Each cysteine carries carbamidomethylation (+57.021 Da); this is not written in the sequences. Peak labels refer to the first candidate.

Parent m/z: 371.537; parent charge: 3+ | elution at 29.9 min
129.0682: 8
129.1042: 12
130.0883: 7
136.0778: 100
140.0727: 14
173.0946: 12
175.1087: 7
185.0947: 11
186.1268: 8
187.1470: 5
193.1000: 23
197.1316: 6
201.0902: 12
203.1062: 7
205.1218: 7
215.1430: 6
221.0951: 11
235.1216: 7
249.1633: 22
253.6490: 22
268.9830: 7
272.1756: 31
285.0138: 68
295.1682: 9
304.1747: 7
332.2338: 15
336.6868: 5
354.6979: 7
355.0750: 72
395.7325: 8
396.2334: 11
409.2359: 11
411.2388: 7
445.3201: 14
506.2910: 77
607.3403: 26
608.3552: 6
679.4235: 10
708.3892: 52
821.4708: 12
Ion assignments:
mz,ion
272.18,y2 +PR
409.24,y3 +H
205.12,y3++
506.29,y4 +P
253.65,y4++
607.34,y5 +T
304.17,y5++
708.39,y6 +T
354.70,y6++
821.47,y7 +L
411.24,y7++
129.07,b2 +AG
295.17,y5-H2O++
175.11,int TT-CO
185.09,int TT-H2O
187.15,int LT-CO
193.10,int GY-CO
197.13,int LT-H2O
203.11,int TT
215.14,int LT
221.10,int GY
235.12,int PH
136.08,imm. Y
Best match: AGYLTTPHPR
Confidence in the match: 99%
Molecular formula: C50H77N15O14; Monoisotopic mass: 1111.5774 Da; Explained intensity: 61%; Measured neutral mass: 1111.589 Da

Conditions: The sample was prepared from Homo sapiens. The protein sample was treated with trypsin for digestion. Note that fragmentation was by HCD.